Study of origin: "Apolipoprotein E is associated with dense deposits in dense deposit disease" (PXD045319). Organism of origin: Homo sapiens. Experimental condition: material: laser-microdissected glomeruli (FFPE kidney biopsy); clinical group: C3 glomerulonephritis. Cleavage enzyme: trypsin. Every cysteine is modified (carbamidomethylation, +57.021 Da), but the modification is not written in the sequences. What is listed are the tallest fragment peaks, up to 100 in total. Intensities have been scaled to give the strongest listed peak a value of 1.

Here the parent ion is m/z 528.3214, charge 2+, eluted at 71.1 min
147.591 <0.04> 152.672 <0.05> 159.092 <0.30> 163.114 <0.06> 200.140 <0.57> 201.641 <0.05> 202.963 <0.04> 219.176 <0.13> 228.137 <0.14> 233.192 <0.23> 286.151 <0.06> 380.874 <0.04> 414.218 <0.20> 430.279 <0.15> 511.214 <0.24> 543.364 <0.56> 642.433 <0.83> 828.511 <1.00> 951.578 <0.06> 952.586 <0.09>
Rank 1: NLWVLVVGR
Chance of being right: 99%
Chemical formula: C50H82N14O11; Error: -0.5 ppm; Measured neutral mass: 1054.628 Da
Fragment assignments:
ion	m/z
W immonium	159.092
a2+	200.140
b2+	228.137
b3+	414.218
y4+	430.279
y5+	543.364
y6+	642.433
y7+	828.511